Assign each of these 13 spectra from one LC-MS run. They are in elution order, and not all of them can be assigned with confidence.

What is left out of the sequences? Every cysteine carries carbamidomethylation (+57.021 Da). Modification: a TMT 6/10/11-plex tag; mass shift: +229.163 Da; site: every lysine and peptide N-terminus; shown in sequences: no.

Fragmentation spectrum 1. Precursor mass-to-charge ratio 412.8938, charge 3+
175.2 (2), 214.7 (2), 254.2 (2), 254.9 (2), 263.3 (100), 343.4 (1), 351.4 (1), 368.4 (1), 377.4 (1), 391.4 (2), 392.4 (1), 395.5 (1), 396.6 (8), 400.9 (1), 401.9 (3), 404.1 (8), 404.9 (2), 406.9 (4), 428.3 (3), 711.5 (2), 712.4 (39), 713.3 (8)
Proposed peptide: no reliable match

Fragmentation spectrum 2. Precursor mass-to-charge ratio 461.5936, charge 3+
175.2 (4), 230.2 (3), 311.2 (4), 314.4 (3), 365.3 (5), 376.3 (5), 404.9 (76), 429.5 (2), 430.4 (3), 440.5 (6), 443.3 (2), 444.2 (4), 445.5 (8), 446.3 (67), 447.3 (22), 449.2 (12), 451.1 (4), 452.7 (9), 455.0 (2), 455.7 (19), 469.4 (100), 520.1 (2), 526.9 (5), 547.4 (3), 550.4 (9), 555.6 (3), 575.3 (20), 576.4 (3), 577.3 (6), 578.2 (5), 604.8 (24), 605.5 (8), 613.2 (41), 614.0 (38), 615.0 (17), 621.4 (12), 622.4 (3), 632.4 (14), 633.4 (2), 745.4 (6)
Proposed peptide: none found

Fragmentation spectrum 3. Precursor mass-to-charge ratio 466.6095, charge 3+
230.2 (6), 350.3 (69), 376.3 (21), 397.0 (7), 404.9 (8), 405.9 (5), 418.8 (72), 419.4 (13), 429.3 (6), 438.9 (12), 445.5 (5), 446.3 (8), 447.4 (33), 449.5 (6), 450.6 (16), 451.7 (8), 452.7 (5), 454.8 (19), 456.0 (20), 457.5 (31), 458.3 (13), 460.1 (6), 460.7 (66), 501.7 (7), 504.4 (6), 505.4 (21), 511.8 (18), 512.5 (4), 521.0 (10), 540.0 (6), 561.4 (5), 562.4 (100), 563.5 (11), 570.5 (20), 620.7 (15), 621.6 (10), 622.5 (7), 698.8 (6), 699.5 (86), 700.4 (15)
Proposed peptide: LNIEHGEK (confidence 99%)
Intensity explained: 65%; Backbone bonds with an ion: 4 of 7; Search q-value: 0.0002; Protein match: WD repeat-containing protein 53 (WDR53, Q7Z5U6); Protein's organism: Homo sapiens
Peak labels: 562.4 -> y3 | 699.5 -> y4 or b4 | 418.8 -> b5 2+ | 350.3 -> y4 2+ or b4 2+ | 460.7 -> p-H2O 3+ | 447.4 -> b6 2+ | 376.3 -> y1 | 505.4 -> y2 | 570.5 -> b3 | 511.8 -> b7 2+ | 563.5 -> y3 iso1 | 429.3 -> a2

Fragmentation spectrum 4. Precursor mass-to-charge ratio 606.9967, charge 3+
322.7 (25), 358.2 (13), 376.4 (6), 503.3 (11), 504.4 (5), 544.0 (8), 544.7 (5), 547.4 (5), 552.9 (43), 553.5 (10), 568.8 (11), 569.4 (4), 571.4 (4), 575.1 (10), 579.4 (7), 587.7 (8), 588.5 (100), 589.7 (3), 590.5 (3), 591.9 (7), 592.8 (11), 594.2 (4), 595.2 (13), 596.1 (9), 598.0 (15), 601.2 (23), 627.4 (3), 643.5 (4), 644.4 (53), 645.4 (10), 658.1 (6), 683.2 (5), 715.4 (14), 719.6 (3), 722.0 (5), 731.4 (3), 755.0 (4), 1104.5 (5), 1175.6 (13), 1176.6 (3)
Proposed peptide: SGCALTDAVAPGNK (confidence 90%)
Intensity explained: 69%; Backbone bonds with an ion: 6 of 13; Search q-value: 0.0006; Protein match: Ribosome quality control complex subunit TCF25 (TCF25, Q9BQ70); Protein's organism: Homo sapiens
Peak labels: 588.5 -> b10 2+ | 644.4 -> y4 | 552.9 -> b9 2+ | 322.7 -> y4 2+ | 601.2 -> p-H2O 3+ | 715.4 -> y5 | 1175.6 -> b10 | 358.2 -> y1-H2O or y5 2+ | 503.3 -> b8 2+ | 645.4 -> y4 iso1 | 579.4 -> b10-H2O 2+ | 376.4 -> y1 | 1104.5 -> b9 | 547.4 -> y3 | 643.5 -> y11 2+ | 1176.6 -> b10 iso1 | 627.4 -> y4-NH3

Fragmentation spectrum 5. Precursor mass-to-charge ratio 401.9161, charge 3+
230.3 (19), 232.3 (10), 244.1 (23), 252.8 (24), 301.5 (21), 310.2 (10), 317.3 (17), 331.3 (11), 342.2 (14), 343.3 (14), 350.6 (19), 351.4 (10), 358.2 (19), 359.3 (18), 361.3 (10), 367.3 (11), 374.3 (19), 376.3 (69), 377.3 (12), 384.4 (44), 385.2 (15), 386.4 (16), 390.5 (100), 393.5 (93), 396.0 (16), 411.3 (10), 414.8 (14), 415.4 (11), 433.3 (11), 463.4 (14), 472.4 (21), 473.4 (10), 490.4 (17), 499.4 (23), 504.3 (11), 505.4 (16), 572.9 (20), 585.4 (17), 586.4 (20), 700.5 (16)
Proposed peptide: STALPEK (confidence 80%) / RAGWAGK (confidence 10%)
Peak labels (best match): 390.5 -> a2 | 393.5 -> y5 2+ | 376.3 -> y1 | 358.2 -> y4 2+ or y1-H2O | 350.6 -> b5 2+ | 585.4 -> y3-NH3 | 317.3 -> b1 | 505.4 -> y2 | 414.8 -> b6 2+ | 377.3 -> y1 iso1

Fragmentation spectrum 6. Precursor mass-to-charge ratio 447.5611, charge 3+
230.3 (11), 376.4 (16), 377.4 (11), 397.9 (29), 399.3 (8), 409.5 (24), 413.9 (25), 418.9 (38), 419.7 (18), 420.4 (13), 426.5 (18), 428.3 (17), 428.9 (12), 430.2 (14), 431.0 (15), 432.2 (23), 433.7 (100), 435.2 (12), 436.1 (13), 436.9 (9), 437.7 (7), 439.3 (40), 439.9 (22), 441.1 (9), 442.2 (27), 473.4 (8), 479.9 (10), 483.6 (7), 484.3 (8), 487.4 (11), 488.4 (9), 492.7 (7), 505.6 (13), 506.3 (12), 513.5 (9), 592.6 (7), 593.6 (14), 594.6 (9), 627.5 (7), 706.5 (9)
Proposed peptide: no peptide assigned

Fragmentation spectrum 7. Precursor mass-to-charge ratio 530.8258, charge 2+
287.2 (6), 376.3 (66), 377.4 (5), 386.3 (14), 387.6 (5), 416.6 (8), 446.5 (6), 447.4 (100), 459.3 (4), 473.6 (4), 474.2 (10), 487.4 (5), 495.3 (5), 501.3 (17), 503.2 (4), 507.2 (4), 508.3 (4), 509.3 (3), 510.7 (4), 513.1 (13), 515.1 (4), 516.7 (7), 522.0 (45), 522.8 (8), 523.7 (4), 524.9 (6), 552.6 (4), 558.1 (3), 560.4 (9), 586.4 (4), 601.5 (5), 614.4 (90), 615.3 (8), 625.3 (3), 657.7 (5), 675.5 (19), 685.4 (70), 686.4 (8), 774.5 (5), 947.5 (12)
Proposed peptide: unknown

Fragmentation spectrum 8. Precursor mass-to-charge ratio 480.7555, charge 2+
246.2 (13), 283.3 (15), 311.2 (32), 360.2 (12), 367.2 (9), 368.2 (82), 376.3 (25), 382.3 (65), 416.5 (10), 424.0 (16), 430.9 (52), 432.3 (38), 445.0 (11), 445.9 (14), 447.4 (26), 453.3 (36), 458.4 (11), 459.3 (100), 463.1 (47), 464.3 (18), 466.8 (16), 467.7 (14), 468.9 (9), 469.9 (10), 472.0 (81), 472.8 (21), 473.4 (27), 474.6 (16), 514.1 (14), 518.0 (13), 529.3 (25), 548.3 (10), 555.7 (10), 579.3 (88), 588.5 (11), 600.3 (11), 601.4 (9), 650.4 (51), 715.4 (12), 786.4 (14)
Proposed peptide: none found

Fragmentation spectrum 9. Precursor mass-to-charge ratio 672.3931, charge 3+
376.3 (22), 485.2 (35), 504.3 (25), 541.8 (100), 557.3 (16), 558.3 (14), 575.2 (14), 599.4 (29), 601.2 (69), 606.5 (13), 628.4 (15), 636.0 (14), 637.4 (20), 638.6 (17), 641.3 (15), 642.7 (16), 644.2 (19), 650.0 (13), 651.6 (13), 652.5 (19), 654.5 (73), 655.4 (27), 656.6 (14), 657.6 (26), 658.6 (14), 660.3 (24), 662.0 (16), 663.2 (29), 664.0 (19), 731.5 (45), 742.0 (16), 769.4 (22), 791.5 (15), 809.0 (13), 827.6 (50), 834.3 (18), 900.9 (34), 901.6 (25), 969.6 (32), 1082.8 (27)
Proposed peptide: no reliable match

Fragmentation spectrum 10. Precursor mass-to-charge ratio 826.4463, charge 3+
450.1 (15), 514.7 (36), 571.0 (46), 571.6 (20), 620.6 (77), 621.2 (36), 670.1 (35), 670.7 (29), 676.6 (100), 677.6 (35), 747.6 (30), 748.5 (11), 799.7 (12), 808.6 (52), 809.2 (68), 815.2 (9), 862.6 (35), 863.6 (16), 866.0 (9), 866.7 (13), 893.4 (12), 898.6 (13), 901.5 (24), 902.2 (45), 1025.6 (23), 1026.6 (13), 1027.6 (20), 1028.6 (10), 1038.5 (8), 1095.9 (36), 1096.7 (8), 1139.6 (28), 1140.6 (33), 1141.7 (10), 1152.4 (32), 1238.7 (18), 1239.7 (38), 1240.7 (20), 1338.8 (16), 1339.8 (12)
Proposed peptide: GIDVQGVELVVNYDAPQYLR (confidence 99%)
Intensity explained: 70%; Backbone bonds with an ion: 10 of 19; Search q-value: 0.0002; Protein match: ATP-dependent RNA helicase DDX51 (DDX51, Q8N8A6); Protein's organism: Homo sapiens
Peak labels: 676.6 -> y5 | 620.6 -> b10 2+ | 808.6 -> b13 2+ | 1239.7 -> b10 | 1095.9 -> b18 2+ or y19 2+ | 862.6 -> y7 | 670.1 -> b11 2+ | 677.6 -> y5 iso1 | 1140.6 -> b9 | 1152.4 -> b19 2+ | 747.6 -> y6 | 1139.6 -> y9 | 901.5 -> b15 2+ | 1025.6 -> y8 | 1240.7 -> b10 iso1 | 1027.6 -> b8 | 1238.7 -> y10 | 863.6 -> y7 iso1 | 1338.8 -> b11 | 450.1 -> b7 2+ | 898.6 -> b7 | 1026.6 -> y8 iso1 | 1339.8 -> b11 iso1 | 799.7 -> b6 or b13-H2O 2+ | 748.5 -> y6 iso1 | 1141.7 -> b9 iso1 | 1028.6 -> b8 iso1 | 866.0 -> b14 2+

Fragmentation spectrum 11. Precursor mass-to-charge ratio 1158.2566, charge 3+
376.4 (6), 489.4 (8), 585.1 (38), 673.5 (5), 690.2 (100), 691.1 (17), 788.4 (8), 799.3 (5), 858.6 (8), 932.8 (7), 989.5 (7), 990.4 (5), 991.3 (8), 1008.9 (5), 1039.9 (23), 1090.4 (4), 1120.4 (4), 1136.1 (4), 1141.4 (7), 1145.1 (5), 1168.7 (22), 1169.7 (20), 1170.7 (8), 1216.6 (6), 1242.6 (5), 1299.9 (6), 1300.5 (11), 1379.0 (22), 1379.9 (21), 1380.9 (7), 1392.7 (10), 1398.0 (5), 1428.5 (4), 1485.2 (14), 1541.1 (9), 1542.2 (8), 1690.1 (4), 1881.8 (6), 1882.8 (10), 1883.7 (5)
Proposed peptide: no confident match

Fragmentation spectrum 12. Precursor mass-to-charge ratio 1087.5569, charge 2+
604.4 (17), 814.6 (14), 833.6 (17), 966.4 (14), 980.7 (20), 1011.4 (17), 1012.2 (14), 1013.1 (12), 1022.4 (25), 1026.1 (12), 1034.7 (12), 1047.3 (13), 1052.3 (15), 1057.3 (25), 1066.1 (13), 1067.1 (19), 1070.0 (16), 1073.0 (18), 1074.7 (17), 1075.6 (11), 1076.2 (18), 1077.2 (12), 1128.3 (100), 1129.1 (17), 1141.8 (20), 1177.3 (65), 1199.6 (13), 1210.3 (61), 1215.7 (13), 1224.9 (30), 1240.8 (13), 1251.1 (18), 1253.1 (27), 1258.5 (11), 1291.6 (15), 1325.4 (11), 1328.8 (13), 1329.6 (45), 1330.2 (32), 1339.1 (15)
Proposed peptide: unassigned

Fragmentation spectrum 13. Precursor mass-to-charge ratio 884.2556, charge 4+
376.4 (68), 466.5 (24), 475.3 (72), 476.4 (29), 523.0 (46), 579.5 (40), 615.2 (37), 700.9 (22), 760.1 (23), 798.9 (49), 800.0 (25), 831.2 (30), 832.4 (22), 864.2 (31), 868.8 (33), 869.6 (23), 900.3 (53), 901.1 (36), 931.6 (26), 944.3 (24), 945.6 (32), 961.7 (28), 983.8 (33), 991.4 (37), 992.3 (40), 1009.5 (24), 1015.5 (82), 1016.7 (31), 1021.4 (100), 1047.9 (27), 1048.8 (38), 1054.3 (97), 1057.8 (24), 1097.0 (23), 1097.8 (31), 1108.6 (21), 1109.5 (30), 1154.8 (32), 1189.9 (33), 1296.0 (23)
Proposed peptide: LAM[Oxidation]LTGVLLANGTLNASILNSLYNENLVK (confidence 90%)
Intensity explained: 31%; Backbone bonds with an ion: 8 of 28; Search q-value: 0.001; Protein match: eIF5-mimic protein 2 (BZW1, Q7L1Q6); Protein's organism: Homo sapiens
Peak labels: 475.3 -> y2 | 376.4 -> y1 | 900.3 -> b16 2+ | 991.4 -> b18-H2O 2+ | 868.8 -> y13 2+ | 945.6 -> y6 | 476.4 -> y2 iso1 | 1047.9 -> b19-H2O 2+ | 931.6 -> b7 | 466.5 -> b7 2+ | 1097.0 -> y18 2+ | 832.4 -> b6 | 1108.6 -> y7

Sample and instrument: The biological source of the sample is Homo sapiens. The proteins were cleaved with trypsin. Spectra from Orbitrap Fusion Lumos, fragmentation method CID. Expect fragment mass errors of up to 0.5 m/z.